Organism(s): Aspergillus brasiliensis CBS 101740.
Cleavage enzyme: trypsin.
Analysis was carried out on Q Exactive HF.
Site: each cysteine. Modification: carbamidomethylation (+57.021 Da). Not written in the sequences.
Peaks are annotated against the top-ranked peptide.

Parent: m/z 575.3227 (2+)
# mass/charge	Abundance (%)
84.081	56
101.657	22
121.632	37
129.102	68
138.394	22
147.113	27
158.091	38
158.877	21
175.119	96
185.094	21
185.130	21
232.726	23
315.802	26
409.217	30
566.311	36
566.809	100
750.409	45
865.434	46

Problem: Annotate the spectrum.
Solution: 175.119: y1 | 409.217: y3 | 750.409: y6 | 865.434: y7 | 158.091: y1-NH3 | 566.311: precursor-H2O²⁺ | 566.809: precursor-NH3²⁺ | 84.081: imm. K-NH3

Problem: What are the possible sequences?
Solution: KRDIVESFR (high)

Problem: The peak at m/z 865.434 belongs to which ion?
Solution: m/z 865.434, ion y7, the last 7 residues (DIVESFR), charge 1+.

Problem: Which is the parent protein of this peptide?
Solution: FAD/NAD(P)-binding domain-containing protein (ASPBRDRAFT_56657, A0A1L9UDZ1), residues 101 to 109.